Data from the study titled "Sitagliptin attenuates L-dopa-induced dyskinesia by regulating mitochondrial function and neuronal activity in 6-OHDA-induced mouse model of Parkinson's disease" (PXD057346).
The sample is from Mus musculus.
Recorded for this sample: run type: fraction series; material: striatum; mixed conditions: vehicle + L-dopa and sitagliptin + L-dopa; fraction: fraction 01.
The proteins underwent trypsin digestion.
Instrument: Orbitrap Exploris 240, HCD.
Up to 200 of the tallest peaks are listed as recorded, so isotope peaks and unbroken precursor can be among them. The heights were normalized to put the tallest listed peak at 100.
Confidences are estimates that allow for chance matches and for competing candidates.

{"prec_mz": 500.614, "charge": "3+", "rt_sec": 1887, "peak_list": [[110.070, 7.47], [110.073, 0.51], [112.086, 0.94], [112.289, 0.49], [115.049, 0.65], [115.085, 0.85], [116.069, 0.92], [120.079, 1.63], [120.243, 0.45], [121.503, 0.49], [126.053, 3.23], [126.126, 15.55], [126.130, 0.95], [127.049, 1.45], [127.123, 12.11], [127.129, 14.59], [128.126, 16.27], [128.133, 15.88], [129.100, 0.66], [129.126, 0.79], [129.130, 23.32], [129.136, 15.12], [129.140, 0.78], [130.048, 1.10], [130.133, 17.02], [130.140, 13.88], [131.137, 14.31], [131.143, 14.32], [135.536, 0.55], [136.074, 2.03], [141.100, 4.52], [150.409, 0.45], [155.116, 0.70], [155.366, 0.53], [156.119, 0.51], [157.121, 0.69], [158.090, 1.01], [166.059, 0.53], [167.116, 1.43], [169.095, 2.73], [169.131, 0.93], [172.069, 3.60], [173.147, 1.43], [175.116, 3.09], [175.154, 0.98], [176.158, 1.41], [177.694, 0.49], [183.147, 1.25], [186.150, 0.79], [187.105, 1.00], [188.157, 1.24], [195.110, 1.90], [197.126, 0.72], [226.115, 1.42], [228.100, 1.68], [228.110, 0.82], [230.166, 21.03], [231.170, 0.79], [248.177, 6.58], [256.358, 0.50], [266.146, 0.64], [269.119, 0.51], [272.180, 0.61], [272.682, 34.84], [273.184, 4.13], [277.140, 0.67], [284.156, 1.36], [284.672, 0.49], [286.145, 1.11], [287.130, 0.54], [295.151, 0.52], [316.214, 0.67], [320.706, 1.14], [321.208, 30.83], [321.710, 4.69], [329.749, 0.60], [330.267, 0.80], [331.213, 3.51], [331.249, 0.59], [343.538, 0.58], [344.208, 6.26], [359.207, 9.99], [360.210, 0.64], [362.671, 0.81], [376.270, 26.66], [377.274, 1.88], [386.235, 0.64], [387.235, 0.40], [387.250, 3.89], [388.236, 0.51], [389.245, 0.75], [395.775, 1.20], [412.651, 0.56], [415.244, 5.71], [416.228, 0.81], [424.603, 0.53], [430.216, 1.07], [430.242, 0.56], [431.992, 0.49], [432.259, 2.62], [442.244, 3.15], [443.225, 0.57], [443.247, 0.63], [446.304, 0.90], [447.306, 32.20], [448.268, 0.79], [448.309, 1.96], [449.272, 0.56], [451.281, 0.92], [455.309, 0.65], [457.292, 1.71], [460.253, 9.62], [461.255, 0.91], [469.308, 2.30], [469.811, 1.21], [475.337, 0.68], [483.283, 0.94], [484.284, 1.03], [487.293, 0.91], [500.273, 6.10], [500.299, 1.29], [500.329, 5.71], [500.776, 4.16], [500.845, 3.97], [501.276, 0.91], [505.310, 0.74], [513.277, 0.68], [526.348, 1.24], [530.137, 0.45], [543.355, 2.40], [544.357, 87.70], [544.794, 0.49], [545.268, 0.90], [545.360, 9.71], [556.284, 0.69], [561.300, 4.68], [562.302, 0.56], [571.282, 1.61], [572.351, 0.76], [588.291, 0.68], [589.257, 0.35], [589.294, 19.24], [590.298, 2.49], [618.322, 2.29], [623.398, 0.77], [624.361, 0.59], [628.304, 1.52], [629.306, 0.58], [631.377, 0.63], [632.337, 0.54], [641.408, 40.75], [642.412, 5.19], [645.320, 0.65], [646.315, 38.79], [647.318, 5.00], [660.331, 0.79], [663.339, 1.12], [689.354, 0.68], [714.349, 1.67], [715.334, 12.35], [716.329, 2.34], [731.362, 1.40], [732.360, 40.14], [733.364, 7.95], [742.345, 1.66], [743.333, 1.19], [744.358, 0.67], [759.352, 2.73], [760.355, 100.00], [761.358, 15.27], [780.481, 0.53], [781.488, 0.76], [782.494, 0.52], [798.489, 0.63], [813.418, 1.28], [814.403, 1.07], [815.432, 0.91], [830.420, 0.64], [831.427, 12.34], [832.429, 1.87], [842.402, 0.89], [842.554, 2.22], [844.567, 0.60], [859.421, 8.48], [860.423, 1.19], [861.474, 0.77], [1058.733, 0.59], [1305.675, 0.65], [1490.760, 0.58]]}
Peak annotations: 376.270 y1, 447.306 y2, 544.357 y3, 272.682 y3++, 641.408 y4, 321.208 y4++, 359.207 b1, 460.253 b2, 589.294 b3, 646.315 b4, 760.355 b5, 859.421 b6, 526.348 y3-H2O, 623.398 y4-H2O, 442.244 b2-H2O, 571.282 b3-H2O, 628.304 b4-H2O, 742.345 b5-H2O, 743.333 b5-NH3, 842.402 b6-NH3, 331.213 a1, 432.259 a2, 561.300 a3, 618.322 a4, 732.360 a5, 831.427 a6, 141.100 internal-PA-CO, 167.116 internal-PP-CO, 169.095 internal-PA, 169.131 internal-VP-CO, 172.069 internal-GN, 195.110 internal-PP, 197.126 internal-VP, 266.146 internal-PPA, 230.166 intact tag, 126.126 tag reporter, 126.130 tag reporter, 127.123 tag reporter, 127.129 tag reporter, 128.126 tag reporter, 128.133 tag reporter, 129.126 tag reporter, 129.130 tag reporter, 129.136 tag reporter, 129.140 tag reporter, 130.133 tag reporter, 130.140 tag reporter, 131.137 tag reporter, 131.143 tag reporter, 231.170 intact tag iso1, 273.184 y3++ iso1, 321.710 y4++ iso1, 360.210 b1 iso1, 377.274 y1 iso1, 443.247 b2-H2O iso1, 448.309 y2 iso1, 461.255 b2 iso1, 545.360 y3 iso1, 562.302 a3 iso1, 590.298 b3 iso1, 629.306 b4-H2O iso1, 642.412 y4 iso1, 647.318 b4 iso1, 733.364 a5 iso1, 761.358 b5 iso1, 832.429 a6 iso1, 860.423 b6 iso1
ID: [TMT6plex]-ETEGNVPPAK[TMT6plex]
ID confidence: near certain
Runners-up: nothing close
Mods: a TMT 6/10/11-plex tag on the N-terminus and a TMT 6/10/11-plex tag on K10
Formula: C60[13C]8H112N14[15N]2O21
Monoisotopic mass: 1498.8397 Da
Bond coverage: 9 of 9
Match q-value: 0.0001
Source protein: Microtubule-actin cross-linking factor 1, isoforms 1/2/3/4 (Macf1, Q9QXZ0)
Location: 4307-4316
Neutral mass: 1498.820 Da
Residues whose order the peaks leave open: none